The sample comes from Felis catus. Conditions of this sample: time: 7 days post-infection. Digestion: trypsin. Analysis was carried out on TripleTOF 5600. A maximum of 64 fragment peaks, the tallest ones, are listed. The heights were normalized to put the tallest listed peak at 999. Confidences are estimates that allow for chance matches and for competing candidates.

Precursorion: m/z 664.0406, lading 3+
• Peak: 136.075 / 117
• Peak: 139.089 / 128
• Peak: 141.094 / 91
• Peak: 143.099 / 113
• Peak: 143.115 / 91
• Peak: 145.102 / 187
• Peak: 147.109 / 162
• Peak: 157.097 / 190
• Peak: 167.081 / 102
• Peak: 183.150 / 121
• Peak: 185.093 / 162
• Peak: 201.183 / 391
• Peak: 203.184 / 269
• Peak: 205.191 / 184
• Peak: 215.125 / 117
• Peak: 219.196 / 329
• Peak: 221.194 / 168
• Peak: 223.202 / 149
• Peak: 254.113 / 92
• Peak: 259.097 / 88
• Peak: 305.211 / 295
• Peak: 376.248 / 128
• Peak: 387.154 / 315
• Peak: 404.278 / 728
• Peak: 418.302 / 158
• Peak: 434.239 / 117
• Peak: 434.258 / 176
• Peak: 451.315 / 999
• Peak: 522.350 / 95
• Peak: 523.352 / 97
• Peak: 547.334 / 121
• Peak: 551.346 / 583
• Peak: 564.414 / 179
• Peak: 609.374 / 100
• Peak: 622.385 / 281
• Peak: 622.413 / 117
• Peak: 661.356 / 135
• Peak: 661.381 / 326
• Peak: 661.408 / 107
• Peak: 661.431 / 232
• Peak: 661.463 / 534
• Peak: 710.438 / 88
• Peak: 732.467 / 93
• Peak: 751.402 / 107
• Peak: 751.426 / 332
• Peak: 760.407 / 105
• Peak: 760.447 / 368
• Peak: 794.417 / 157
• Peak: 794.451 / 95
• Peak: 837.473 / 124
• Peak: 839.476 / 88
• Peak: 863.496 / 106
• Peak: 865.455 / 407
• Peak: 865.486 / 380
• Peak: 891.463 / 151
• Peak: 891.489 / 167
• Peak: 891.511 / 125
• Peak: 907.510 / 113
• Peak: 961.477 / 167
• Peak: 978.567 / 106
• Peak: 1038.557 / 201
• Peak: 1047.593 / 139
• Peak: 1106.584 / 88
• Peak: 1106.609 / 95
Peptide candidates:
1. [+304.2054]-ELNVMFIETSAK[+304.2054] - 0.99
PTMs: an iTRAQ 8-plex tag on the N-terminus and an iTRAQ 8-plex tag on K12
Chemical formula: C75[13C]14H148N20[15N]2O26S
Calculated monoisotopic mass: 1989.1066 Da
Precursor mass error: -3.3 ppm
Matched intensity: 24%
Cleavages seen: 10 of 11
Protein match: RAB6A, member RAS oncogene family (RAB6A, A0ABI7YVD7)
Ions assigned:
• Peak: 136.075 / 117 [none]
• Peak: 139.089 / 128 [none]
• Peak: 141.094 / 91 [none]
• Peak: 143.099 / 113 [none]
• Peak: 143.115 / 91 [none]
• Peak: 145.102 / 187 [none]
• Peak: 147.109 / 162 [none]
• Peak: 157.097 / 190 [none]
• Peak: 167.081 / 102 [none]
• Peak: 183.150 / 121 [none]
• Peak: 185.093 / 162 [none]
• Peak: 201.183 / 391 [none]
• Peak: 203.184 / 269 [none]
• Peak: 205.191 / 184 [none]
• Peak: 215.125 / 117 [none]
• Peak: 219.196 / 329 [none]
• Peak: 221.194 / 168 [none]
• Peak: 223.202 / 149 [none]
• Peak: 254.113 / 92 [none]
• Peak: 259.097 / 88 [none]
• Peak: 305.211 / 295 [cleaved tag]
• Peak: 376.248 / 128 [none]
• Peak: 387.154 / 315 [none]
• Peak: 404.278 / 728 [none]
• Peak: 418.302 / 158 [none]
• Peak: 434.239 / 117 [none]
• Peak: 434.258 / 176 [b1]
• Peak: 451.315 / 999 [y1]
• Peak: 522.350 / 95 [y2]
• Peak: 523.352 / 97 [none]
• Peak: 547.334 / 121 [b2]
• Peak: 551.346 / 583 [none]
• Peak: 564.414 / 179 [none]
• Peak: 609.374 / 100 [none]
• Peak: 622.385 / 281 [none]
• Peak: 622.413 / 117 [none]
• Peak: 661.356 / 135 [none]
• Peak: 661.381 / 326 [b3]
• Peak: 661.408 / 107 [none]
• Peak: 661.431 / 232 [none]
• Peak: 661.463 / 534 [none]
• Peak: 710.438 / 88 [y4]
• Peak: 732.467 / 93 [none]
• Peak: 751.402 / 107 [none]
• Peak: 751.426 / 332 [none]
• Peak: 760.407 / 105 [none]
• Peak: 760.447 / 368 [b4]
• Peak: 794.417 / 157 [none]
• Peak: 794.451 / 95 [none]
• Peak: 837.473 / 124 [none]
• Peak: 839.476 / 88 [y5]
• Peak: 863.496 / 106 [a5]
• Peak: 865.455 / 407 [none]
• Peak: 865.486 / 380 [none]
• Peak: 891.463 / 151 [none]
• Peak: 891.489 / 167 [b5]
• Peak: 891.511 / 125 [none]
• Peak: 907.510 / 113 [none]
• Peak: 961.477 / 167 [none]
• Peak: 978.567 / 106 [none]
• Peak: 1038.557 / 201 [b6]
• Peak: 1047.593 / 139 [none]
• Peak: 1106.584 / 88 [none]
• Peak: 1106.609 / 95 [none]